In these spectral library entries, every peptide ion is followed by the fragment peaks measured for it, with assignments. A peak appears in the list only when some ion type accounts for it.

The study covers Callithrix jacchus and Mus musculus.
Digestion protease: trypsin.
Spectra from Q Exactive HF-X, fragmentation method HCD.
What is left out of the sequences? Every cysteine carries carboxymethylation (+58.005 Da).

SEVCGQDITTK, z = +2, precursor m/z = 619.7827
86.097[25] <immonium L/I>
101.071[5] <immonium Q>
102.055[6] <immonium E>
129.102[23] <y1-H2O>
130.086[5] <y1-NH3>
147.112[10] <y1>
189.086[48] <a2>
201.123[7] <int. EV-CO>
217.081[100] <b2>
229.117[3] <int. EV>
233.094[15] <int. VC-CO>
248.160[6] <y2>
261.089[7] <int. VC>
298.137[3] <b3-H2O>
316.148[10] <b3>
349.207[18] <y3>
462.127[3] <int. CGQD>
462.290[8] <y4>
577.316[5] <y5>
705.375[3] <y6>
762.397[25] <y7>
905.394[3] <y8-H2O>
923.412[40] <y8>
1022.474[17] <y9>
Est. probability: 0.99

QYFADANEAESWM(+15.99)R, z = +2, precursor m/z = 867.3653
120.081[100] <immonium F>
136.076[36] <immonium Y>
175.119[65] <y1>
264.134[69] <a2>
274.118[29] <b2-H2O>
292.128[40] <b2>
334.139[27] <int. FAD>
422.170[45] <b3-NH3>
439.196[26] <b3>
531.268[19] <y4-CH4SO>
595.264[27] <y4>
607.249[17] <b5-H2O>
608.238[16] <b5-NH3>
731.345[19] <y6-CH4SO>
795.341[26] <y6>
924.383[15] <y7>
974.433[19] <y8-CH4SO>
1038.427[21] <y8>
1045.463[31] <y9-CH4SO>
1109.467[21] <y9>
1160.492[24] <y10-CH4SO>
1224.490[18] <y10>
1231.530[26] <y11-CH4SO>
1295.522[22] <y11>
1378.592[29] <y12-CH4SO>
1442.599[15] <y12>
Est. probability: 0.95

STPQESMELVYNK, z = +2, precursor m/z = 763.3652
129.102[100] <y1-H2O>
130.087[25] <y1-NH3>
136.076[60] <immonium Y>
147.113[42] <y1>
161.093[23] <a2>
189.088[20] <b2>
244.130[16] <y2-NH3>
261.156[60] <y2>
355.161[64] <int. PQE>
424.219[78] <y3>
442.193[15] <int. PQES>
461.205[12] <int. SMEL>
473.242[14] <int. MELV>
523.290[33] <y4>
636.374[20] <y5>
669.320[50] <y11++>
702.281[16] <int. PQESME>
765.416[16] <y6>
896.449[13] <y7>
983.492[43] <y8>
1112.524[62] <y9>
1240.576[12] <y10>
Est. probability: 0.99

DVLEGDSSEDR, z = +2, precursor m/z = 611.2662
86.097[94] <immonium L/I>
102.055[6] <immonium E>
175.119[31] <y1>
187.108[100] <a2>
215.103[78] <b2>
215.139[32] <int. LE-CO>
243.134[32] <int. LE>
290.148[9] <y2>
328.186[14] <b3>
419.191[5] <y3>
506.219[9] <y4>
593.251[29] <y5>
708.276[8] <y6>
765.301[64] <y7>
876.335[8] <y8-H2O>
894.343[51] <y8>
1007.435[24] <y9>
Est. probability: 0.99